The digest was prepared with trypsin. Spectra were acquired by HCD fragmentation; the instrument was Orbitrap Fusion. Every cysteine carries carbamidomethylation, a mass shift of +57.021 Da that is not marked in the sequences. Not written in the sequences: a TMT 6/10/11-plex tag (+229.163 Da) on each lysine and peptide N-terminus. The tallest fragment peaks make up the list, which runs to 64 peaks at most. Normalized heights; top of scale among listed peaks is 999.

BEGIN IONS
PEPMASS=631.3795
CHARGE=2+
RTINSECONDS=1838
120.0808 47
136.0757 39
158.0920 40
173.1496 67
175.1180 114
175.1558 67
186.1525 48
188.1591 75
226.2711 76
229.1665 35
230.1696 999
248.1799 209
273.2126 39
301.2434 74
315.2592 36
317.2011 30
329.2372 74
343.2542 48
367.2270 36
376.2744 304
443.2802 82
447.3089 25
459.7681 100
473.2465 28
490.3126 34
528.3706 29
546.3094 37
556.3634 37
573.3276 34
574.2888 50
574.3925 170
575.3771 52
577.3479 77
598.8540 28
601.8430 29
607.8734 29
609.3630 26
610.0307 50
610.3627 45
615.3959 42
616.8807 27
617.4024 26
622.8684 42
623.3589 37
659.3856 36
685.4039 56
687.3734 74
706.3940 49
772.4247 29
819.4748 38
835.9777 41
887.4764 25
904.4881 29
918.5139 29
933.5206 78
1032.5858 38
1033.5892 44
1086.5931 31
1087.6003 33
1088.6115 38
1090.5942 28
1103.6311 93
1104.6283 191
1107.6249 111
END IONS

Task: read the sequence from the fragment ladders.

Precursor: m/z 631.3795; charge: 2+; neutral mass: 1260.744 Da.

y series (read from the C-terminus; start 19.018, water plus a proton):
y1 376.2744: +357.2566 = K(+229.16)
y2 490.3126: +114.0382 = N
y3 577.3479: +87.0353 = S
y4 706.3940: +129.0461 = E
y5 819.4748: +113.0808 = L/I
y6 933.5206: +114.0458 = N
Remainder from the last y ion to MH+: 328.23 = V with the terminal +229.16

b series, reading in from the N-terminus, initial value a proton (1.007):
b1 329.2372: +328.2299 = V with the terminal +229.16
b2 443.2802: +114.0430 = N
b3 556.3634: +113.0832 = L/I
b4 685.4039: +129.0405 = E
Interval from the last b ion to the full peptide (MH+ less H2O): 558.34 = an open gap

The peptide in the match is VNLESNK, at 1260.744 Da by calculation. These steps cannot tell L from I.

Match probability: 99%
Peak identities: 230.1696 = whole tag, 301.2434 = a1, 329.2372 = b1, 376.2744 = y1, 443.2802 = b2, 490.3126 = y2, 528.3706 = a3, 556.3634 = b3, 577.3479 = y3, 622.8684 = precursor-NH3 2+, 685.4039 = b4, 706.3940 = y4, 819.4748 = y5, 933.5206 = y6